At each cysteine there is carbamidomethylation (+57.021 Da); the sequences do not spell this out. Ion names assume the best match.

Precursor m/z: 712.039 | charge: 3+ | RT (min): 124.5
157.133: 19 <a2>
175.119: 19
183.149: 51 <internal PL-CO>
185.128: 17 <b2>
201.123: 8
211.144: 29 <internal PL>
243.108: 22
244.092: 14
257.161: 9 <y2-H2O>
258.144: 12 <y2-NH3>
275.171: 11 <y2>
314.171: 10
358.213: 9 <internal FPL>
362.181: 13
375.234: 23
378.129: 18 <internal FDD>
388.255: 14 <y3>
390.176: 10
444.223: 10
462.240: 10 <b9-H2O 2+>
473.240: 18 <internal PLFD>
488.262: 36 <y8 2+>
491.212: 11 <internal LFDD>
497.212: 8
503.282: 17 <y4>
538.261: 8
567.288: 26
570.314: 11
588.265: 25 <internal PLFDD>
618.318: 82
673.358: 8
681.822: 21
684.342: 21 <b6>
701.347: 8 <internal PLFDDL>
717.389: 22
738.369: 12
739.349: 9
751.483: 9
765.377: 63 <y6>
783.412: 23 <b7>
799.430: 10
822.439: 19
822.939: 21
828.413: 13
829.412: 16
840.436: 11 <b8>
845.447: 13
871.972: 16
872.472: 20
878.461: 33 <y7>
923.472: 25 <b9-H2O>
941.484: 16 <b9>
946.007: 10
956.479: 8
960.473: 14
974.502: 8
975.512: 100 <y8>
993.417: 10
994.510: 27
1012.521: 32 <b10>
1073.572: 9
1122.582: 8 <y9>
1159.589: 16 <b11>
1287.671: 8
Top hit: ALTFHNVGTAFPLFDDLQK (0.99)
Mods: none
Elemental formula: C100H148N24O28
Intensity explained: 54%
Bond coverage: 12 of 18
Protein match: Branched-chain amino acid ABC transporter, periplasmic branched-chain amino acid binding protein, putative (SPO3291, Q5LNC1)
Position in protein: 271-289
Species: Ruegeria pomeroyi
Neutral mass: 2133.095 Da
Order not fixed by the main ion series: A1-L2, T3-N6, F14-D15, Q18-K19

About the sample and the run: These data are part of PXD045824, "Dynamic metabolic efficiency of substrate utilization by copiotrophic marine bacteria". The study covers Alteromonas macleodii and Ruegeria pomeroyi DSS-3. Experimental condition: strain: DSS-3; material: cells; medium: glucose + acetate. The sample was digested using trypsin. The instrument was Orbitrap Fusion.